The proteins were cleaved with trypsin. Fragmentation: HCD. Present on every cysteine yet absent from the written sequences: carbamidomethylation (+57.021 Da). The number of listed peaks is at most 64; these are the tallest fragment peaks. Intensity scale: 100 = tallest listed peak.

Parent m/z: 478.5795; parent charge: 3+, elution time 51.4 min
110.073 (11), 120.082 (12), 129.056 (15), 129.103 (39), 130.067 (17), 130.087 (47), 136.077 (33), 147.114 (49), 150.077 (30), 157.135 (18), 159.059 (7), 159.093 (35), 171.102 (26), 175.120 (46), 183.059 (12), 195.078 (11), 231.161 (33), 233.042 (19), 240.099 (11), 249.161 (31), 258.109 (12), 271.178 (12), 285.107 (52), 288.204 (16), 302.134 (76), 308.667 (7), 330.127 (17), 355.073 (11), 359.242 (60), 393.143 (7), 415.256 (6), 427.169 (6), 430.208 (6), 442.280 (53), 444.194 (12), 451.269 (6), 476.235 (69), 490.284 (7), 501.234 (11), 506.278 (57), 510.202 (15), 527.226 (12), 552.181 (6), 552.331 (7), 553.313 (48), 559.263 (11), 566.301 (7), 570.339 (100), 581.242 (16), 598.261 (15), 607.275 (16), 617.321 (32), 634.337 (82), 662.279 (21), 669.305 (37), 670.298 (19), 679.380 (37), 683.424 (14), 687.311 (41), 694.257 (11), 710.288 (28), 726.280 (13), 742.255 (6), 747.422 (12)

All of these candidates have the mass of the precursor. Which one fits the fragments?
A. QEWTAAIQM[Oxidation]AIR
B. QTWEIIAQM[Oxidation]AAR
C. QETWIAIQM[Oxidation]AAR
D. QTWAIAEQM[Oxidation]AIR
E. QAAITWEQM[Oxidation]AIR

A, QEWTAAIQM[Oxidation]AIR. Compare the matched b and y ions: 9 for A, 1 for B, 2 for C, 5 for D and 5 for E.

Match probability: 99%
Marked peaks: [(159.093, "imm. W"), (175.120, "y1"), (240.099, "b2-H2O"), (258.109, "b2"), (271.178, "y2-NH3"), (288.204, "y2"), (359.242, "y3"), (430.208, "WTAA internal"), (442.280, "y4-CH4SO"), (444.194, "b3"), (506.278, "y4"), (527.226, "b4-H2O"), (570.339, "y5-CH4SO"), (598.261, "b5-H2O"), (634.337, "y5"), (669.305, "b6-H2O"), (683.424, "y6-CH4SO"), (687.311, "b6"), (747.422, "y6")]